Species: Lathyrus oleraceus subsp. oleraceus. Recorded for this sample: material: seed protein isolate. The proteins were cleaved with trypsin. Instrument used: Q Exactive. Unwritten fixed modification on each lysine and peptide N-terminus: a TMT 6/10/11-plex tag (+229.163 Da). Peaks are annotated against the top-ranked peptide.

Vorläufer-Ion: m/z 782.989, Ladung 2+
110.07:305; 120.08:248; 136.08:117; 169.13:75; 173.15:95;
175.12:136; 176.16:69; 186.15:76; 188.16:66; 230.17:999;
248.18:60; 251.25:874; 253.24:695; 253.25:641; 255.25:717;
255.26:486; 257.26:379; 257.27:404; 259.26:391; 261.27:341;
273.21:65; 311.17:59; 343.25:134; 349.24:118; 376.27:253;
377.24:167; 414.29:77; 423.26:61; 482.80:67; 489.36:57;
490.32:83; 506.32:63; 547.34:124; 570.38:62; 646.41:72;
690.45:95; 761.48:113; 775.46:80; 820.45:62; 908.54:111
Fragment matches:
| m/z | ion |
|---|---|
| 230.17 | cleaved tag |
| 376.27 | y1 |
| 120.08 | Imm-F |
| 377.24 | b1 |
| 547.34 | b3 |
| 349.24 | a1 |
| 490.32 | b2 |
| 775.46 | b5 |
| 646.41 | b4 |
| 489.36 | y2 |
Match: FLGVEVTTLK (confidence 0.90)
Molecular formula: C68[13C]8H127N13[15N]2O19 | Share of listed intensity explained: 24% | Bonds covered: 7 of 9 | Protein's organism: Pisum sativum | Measured neutral mass: 1563.963 Da